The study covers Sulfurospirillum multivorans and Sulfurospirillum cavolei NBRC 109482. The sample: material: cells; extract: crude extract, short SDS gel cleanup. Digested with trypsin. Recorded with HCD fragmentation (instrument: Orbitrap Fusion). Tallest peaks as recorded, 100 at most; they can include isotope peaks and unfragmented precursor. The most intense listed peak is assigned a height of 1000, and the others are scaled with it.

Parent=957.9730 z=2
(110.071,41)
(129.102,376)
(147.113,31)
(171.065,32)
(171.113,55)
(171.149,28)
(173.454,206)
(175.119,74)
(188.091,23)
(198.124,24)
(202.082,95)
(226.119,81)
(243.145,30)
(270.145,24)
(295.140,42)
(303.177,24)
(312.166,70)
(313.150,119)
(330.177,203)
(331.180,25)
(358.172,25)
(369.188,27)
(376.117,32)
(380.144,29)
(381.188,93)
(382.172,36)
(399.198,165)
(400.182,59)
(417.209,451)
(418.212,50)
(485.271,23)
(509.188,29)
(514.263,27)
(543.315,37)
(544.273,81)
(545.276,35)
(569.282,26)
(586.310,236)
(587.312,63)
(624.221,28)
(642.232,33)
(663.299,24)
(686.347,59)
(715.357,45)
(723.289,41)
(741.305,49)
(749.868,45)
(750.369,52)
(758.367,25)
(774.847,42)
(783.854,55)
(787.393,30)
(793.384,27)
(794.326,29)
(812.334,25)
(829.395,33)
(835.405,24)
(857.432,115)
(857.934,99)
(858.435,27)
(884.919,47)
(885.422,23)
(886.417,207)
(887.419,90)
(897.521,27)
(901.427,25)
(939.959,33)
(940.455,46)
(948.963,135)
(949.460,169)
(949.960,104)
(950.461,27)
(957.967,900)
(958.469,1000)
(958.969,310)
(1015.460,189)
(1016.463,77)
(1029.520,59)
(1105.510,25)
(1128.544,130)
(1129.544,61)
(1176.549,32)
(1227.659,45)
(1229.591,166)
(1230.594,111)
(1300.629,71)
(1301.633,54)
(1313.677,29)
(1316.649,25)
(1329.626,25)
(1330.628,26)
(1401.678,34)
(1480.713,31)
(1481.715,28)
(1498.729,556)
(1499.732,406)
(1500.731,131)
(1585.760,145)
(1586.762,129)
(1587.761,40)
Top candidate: SNKSPTATIEGNEPWQR - almost certain
Calculated monoisotopic mass: 1913.9232 Da | Error: +4.3 ppm | Backbone bonds with an ion: 14 of 16 | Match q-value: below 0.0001 | Protein match: Ribonuclease J (rnj, A0AA86DYG5) | Protein's organism: Sulfurospirillum multivorans
Assignments:
175.119 y1
202.082 b2
243.145 int NK
270.145 int PTA
303.177 y2
312.166 b3-H2O
313.150 b3-NH3
330.177 b3
331.180 b3 isotope
399.198 b4-H2O
400.182 b4-NH3
417.209 b4
418.212 b4 isotope
514.263 b5
569.282 y4-NH3
586.310 y4
587.312 y4 isotope
686.347 b7
715.357 y5
749.868 y13(2+)
750.369 y13(2+) isotope
787.393 b8
793.384 y14(2+)
829.395 y6
857.432 y15(2+)
857.934 y15(2+) isotope
858.435 y15(2+) 2nd isotope
886.417 y7
887.419 y7 isotope
948.963 prec-H2O(2+)
949.460 prec-H2O(2+) isotope
949.960 prec-H2O(2+) 2nd isotope
950.461 prec-H2O(2+) 3rd isotope
957.967 prec(2+)
958.469 prec(2+) isotope
958.969 prec(2+) 2nd isotope
1015.460 y8
1016.463 y8 isotope
1029.520 b10
1128.544 y9
1129.544 y9 isotope
1229.591 y10
1230.594 y10 isotope
1300.629 y11
1301.633 a13
1329.626 b13
1330.628 b13 isotope
1401.678 y12
1480.713 y13-H2O
1481.715 y13-H2O isotope
1498.729 y13
1499.732 y13 isotope
1500.731 y13 2nd isotope
1585.760 y14
1586.762 y14 isotope
1587.761 y14 2nd isotope